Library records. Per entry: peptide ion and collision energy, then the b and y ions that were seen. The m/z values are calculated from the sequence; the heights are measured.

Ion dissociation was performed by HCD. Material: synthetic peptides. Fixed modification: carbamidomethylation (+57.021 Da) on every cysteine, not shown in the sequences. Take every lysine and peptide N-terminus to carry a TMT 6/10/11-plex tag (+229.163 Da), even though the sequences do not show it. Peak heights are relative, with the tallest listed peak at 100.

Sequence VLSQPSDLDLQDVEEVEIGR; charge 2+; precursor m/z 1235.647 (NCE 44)
175.119(26%) <y1>
232.140(13%) <y2>
329.239(100%) <b1>
345.224(29%) <y3>
442.323(57%) <b2>
474.267(10%) <y4>
529.355(38%) <b3>
573.336(21%) <y5>
657.413(29%) <b4>
702.378(15%) <y6>
831.421(5%) <y7>
841.498(2%) <b6>
930.489(39%) <y8>
956.525(12%) <b7>
1045.516(6%) <y9>
1069.609(2%) <b8>
1173.575(3%) <y10>
1184.636(11%) <b9>
1286.659(20%) <y11>
1297.720(2%) <b10>
1401.686(3%) <y12>
1514.770(5%) <y13>

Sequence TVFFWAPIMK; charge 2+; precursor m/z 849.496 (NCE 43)
331.218(100%) <b1>
376.276(54%) <y1>
430.286(90%) <b2>
507.316(52%) <y2>
561.323(3%) <y7++>
577.355(95%) <b3>
620.400(8%) <y3>
717.453(77%) <y4>
724.423(68%) <b4>
788.490(26%) <y5>
910.502(19%) <b5>
974.569(7%) <y6>
981.540(14%) <b6>
1121.638(3%) <y7>

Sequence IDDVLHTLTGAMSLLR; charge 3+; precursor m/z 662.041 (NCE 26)
461.763(90%) <b6++>
488.319(10%) <y4>
512.287(100%) <b7++>
568.829(30%) <b8++>
573.308(20%) <b3>
600.332(30%) <y11++>
619.360(40%) <y5>
647.864(10%) <b10++>
672.377(20%) <b4>
690.397(10%) <y6>
706.408(10%) <y13++>
747.418(50%) <y7>
785.461(60%) <b5>
848.466(90%) <y8>
961.550(50%) <y9>
1062.598(50%) <y10>

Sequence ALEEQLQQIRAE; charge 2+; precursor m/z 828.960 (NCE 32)
301.207(80%) <b1>
414.291(40%) <b2>
543.334(60%) <b3>
672.377(60%) <b4>
719.914(100%) <b10++>
744.400(20%) <y6>
755.433(40%) <b11++>
800.435(100%) <b5>
857.484(20%) <y7>
913.519(80%) <b6>
985.543(60%) <y8>
1041.578(40%) <b7>
1114.585(60%) <y9>
1169.636(40%) <b8>
1243.628(60%) <y10>
1356.712(60%) <y11>

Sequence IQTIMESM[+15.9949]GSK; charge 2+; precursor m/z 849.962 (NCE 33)
343.254(100%) <b1>
376.276(44%) <y1>
463.308(18%) <y2>
471.313(58%) <b2>
520.329(39%) <y3>
572.361(57%) <b3>
685.445(53%) <b4>
754.397(17%) <y5>
816.485(41%) <b5>
883.439(11%) <y6>
945.528(32%) <b6>
1014.480(15%) <y7>
1032.560(13%) <b7>
1127.564(6%) <y8>
1228.611(6%) <y9>
1356.670(8%) <y10>

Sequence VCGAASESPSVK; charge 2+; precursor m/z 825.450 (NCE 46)
329.239(75%) <b1>
376.276(100%) <y1>
475.344(25%) <y2>
489.269(45%) <b2>
546.291(44%) <b3>
562.376(12%) <y3>
617.328(72%) <b4>
659.429(50%) <y4>
688.365(45%) <b5>
746.461(15%) <y5>
775.397(30%) <b6>
904.440(28%) <b7>
991.472(17%) <b8>

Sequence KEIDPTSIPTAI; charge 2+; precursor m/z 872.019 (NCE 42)
132.102(9%) <y1>
203.139(16%) <y2>
304.187(9%) <y3>
401.239(22%) <y4>
571.845(34%) <b6++>
587.428(25%) <b1>
601.356(19%) <y6>
615.361(28%) <b7++>
716.471(34%) <b2>
829.555(12%) <b3>
944.582(100%) <b4>
1142.682(6%) <b6>
1229.714(6%) <b7>

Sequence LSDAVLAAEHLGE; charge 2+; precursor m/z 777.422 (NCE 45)
148.060(2%) <y1>
205.082(4%) <y2>
343.254(13%) <b1>
430.286(6%) <b2>
455.225(4%) <y4>
545.313(56%) <b3>
616.350(67%) <b4>
715.419(100%) <b5>
828.503(36%) <b6>
899.540(24%) <b7>
970.577(12%) <b8>
1099.620(6%) <b9>